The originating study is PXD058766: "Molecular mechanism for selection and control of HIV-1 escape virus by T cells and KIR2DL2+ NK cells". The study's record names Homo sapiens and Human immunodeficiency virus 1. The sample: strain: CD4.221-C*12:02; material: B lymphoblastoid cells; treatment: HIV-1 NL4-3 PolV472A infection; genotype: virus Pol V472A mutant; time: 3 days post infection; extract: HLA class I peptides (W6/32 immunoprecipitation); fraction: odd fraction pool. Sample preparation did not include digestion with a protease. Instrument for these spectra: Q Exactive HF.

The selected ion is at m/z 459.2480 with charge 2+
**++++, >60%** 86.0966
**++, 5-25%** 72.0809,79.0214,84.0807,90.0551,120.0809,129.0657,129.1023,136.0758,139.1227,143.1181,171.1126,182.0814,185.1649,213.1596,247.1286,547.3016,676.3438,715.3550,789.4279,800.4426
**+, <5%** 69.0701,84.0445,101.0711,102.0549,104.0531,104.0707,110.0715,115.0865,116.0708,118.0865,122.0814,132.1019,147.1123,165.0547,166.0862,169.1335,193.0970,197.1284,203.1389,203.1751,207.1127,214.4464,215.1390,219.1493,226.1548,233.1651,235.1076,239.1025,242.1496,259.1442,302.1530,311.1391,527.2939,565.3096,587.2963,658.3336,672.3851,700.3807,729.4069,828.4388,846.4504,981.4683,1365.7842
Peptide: AGIERMGLA, probability 0.99
Modified residues: none
Molecular formula: C38H68N12O12S
Bond coverage: 8 of 8
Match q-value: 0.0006
From protein: Heterogeneous nuclear ribonucleoprotein M (HNRNPM, P52272)
Position in protein: 602-610
Protein's organism: Homo sapiens
Precursor neutral mass: 916.481 Da
Order taken from the database: none
Peaks accounted for: imm(E-H2O) = 84.0445, imm(L/I) = 86.0966, y1 = 90.0551, a2 = 101.0711, imm(E) = 102.0549, imm(M) = 104.0531, b2 = 129.0657, int. GI-CO = 143.1181, int. GI = 171.1126, y2 = 203.1389, b3 = 242.1496, int. MGL = 302.1530, b5 = 527.2939, y5 = 547.3016, b6 = 658.3336, y6 = 676.3438, b7 = 715.3550, y7 = 789.4279, a8 = 800.4426, b8 = 828.4388, y8 = 846.4504